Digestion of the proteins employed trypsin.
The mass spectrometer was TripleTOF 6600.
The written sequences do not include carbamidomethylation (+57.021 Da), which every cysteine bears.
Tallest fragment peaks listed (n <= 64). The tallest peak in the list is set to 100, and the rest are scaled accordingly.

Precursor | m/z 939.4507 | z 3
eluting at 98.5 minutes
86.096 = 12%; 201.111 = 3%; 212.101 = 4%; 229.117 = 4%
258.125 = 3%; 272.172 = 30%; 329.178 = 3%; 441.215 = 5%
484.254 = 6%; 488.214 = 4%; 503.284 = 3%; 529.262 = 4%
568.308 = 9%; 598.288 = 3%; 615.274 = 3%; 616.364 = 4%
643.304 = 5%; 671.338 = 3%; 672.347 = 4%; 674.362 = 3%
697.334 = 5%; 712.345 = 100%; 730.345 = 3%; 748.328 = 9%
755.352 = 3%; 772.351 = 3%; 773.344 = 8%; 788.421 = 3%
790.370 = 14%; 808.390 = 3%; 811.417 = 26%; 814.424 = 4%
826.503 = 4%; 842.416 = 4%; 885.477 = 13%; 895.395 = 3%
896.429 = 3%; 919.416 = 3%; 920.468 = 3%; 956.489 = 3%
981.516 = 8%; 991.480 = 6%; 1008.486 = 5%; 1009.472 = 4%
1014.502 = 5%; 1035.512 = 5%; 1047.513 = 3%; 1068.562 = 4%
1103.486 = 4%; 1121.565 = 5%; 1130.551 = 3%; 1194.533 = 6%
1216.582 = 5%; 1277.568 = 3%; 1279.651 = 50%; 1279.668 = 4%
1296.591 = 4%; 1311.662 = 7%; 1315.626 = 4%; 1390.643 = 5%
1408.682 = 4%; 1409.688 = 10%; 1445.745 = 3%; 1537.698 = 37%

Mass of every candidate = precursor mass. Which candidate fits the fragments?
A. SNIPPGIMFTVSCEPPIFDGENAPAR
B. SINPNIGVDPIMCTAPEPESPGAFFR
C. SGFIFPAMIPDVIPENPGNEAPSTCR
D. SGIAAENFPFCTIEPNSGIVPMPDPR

Answer: D
Number of matched b and y ions: 0 for A, 0 for B, 0 for C and 14 for D.

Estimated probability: 0.99
Fragment ions: {"86.096": "immonium L/I", "212.101": "int(PN)", "272.172": "y2", "329.178": "b4", "484.254": "y4", "488.214": "int(ENFP)", "529.262": "b6", "568.308": "int(PNSGIV)", "643.304": "b7", "712.345": "y6", "772.351": "b8-H2O", "773.344": "b8-NH3", "790.370": "b8", "811.417": "y7", "981.516": "y9", "1068.562": "y10", "1194.533": "b11", "1277.568": "b12-H2O", "1279.651": "y12", "1390.643": "b13-H2O", "1408.682": "b13", "1537.698": "b14"}